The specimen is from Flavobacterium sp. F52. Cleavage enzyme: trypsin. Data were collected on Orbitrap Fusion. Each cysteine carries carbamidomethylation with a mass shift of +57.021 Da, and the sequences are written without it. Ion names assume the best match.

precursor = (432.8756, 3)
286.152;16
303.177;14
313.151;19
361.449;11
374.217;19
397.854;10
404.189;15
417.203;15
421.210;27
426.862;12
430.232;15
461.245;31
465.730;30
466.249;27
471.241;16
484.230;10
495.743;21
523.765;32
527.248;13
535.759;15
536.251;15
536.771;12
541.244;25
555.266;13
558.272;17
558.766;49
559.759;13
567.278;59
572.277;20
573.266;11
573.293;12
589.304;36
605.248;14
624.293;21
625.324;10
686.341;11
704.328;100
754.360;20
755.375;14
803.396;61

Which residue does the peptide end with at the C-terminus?
The residue is arginine (R).

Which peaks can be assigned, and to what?
y2-NH3 286.152
y2 303.177
y3 374.217
internal SDKV 430.232
y4 461.245
y8²⁺ 466.249
y9²⁺ 523.765
y10-H2O²⁺ 558.272
y10-NH3²⁺ 558.766
y10²⁺ 567.278
y5-NH3 572.277
y5 589.304
y6 704.328
y7 803.396

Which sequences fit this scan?
  YSDKVDQSAQR: secure, 99%

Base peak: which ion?
The annotation at m/z 704.328 is y6, which stands for the last 6 residues (DQSAQR), charge 1+.

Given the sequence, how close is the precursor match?
Error -4.3 ppm vs. calculated m/z 432.8775.

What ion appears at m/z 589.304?
m/z 589.304 is labelled y5, which refers to the last 5 residues (QSAQR), charge 1+.

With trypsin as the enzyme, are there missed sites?
Number missed: 1, directly after K4.